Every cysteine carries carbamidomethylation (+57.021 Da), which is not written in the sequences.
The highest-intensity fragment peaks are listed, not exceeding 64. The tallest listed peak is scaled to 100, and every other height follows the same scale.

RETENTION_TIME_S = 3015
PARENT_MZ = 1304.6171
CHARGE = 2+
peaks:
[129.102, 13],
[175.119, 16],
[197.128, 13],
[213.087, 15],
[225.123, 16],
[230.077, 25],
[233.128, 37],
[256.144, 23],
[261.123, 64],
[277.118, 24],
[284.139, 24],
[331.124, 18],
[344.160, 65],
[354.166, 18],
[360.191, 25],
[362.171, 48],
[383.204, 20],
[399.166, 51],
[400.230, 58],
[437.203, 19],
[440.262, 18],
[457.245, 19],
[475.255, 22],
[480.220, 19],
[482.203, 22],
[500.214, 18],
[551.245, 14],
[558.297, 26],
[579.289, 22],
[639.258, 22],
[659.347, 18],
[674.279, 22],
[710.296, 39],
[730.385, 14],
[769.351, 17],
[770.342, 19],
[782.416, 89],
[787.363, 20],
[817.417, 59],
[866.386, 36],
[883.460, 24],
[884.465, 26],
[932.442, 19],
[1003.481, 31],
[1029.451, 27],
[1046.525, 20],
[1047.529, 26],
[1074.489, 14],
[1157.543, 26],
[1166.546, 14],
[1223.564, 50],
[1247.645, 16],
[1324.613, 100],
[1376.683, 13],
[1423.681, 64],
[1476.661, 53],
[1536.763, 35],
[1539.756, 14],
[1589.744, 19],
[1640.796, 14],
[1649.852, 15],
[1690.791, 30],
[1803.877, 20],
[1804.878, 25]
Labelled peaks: 1476.661 [y13]; 710.296 [y6]; 866.386 [y8]; 1690.791 [y15]; 1029.451 [y9]; 1157.543 [y10]; 1804.878 [y16 13C]; 230.077 [b2]; 639.258 [y5]; 674.279 [b6-H2O]; 1803.877 [y16]; 787.363 [b7-H2O]; 1589.744 [y14]; 331.124 [b3]; 129.102 [y1-H2O]
Assignment: DNTPYTIITIGFDKYGVACNMSK
ID confidence: 0.45
Alternative assignments: DNTPYTIITLGFDKYGVACNMSK (0.45)

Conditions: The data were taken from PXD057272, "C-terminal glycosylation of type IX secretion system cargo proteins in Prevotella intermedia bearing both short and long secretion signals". Material from Prevotella intermedia ATCC 25611 = DSM 20706 was analysed. Experimental condition: strain: ATCC 25611; medium: brain-heart infusion and tryptic soy broth with hemin, vitamin K and cysteine; time: 24 h growth. Enzyme used for proteolysis: trypsin. What were the spectra measured on? Orbitrap Fusion Lumos.